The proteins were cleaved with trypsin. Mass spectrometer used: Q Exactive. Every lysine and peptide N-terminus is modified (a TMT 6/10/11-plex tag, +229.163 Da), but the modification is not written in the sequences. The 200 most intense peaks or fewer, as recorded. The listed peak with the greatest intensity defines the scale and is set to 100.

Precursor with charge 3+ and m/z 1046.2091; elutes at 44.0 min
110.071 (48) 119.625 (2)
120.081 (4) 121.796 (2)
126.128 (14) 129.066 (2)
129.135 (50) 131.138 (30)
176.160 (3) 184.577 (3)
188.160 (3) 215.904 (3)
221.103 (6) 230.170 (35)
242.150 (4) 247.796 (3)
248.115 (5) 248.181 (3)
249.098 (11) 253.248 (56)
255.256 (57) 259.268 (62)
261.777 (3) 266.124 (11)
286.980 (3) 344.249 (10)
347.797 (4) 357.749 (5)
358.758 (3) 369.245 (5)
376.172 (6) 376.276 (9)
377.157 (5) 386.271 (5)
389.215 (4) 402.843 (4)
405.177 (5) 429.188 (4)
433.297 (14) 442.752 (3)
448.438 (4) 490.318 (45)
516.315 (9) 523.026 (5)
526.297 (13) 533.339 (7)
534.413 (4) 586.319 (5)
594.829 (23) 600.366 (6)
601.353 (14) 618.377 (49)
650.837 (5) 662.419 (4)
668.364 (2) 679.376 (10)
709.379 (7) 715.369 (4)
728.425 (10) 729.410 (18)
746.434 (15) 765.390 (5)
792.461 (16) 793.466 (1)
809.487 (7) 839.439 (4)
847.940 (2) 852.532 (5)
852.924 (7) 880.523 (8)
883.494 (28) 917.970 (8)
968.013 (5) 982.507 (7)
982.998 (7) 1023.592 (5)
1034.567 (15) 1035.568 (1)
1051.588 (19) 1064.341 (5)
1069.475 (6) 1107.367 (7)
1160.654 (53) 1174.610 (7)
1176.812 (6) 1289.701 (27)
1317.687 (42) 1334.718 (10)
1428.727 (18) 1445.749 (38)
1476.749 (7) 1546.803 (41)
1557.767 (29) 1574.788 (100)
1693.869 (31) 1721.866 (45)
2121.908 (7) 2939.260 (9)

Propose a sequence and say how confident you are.
RFYLAGNHEQEFLQYQHQQGGK
Confidence: high

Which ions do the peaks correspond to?
immonium H at 110.07, immonium F at 120.08, tag reporter at 126.13, int AG at 129.07, tag reporter at 129.14, tag reporter at 131.14, intact tag at 230.17, int LQ at 242.15, int QH at 266.12, y1 at 376.28, b1 at 386.27, int FLQ at 389.22, int QEF at 405.18, int YQH at 429.19, y2 at 433.30, y3 at 490.32, b2-NH3 at 516.32, b7++ at 526.30, b2 at 533.34, b8-NH3++ at 586.32, b8++ at 594.83, y4-H2O at 600.37, y4-NH3 at 601.35, y4 at 618.38, b9-NH3++ at 650.84, b3-NH3 at 679.38, y5-NH3 at 729.41, y5 at 746.43, b4-NH3 at 792.46, b4-NH3 isotope at 793.47, b4 at 809.49, a5 at 852.53, b12-NH3++ at 852.92, b5 at 880.52, y6 at 883.49, b13++ at 917.97, a7 at 1023.59, b7-NH3 at 1034.57, b7-NH3 isotope at 1035.57, b7 at 1051.59, y8 at 1174.61, a9 at 1289.70, b9 at 1317.69, b10-NH3 at 1428.73, b10 at 1445.75, a11 at 1546.80, b11-NH3 at 1557.77, b11 at 1574.79, a12 at 1693.87, b12 at 1721.87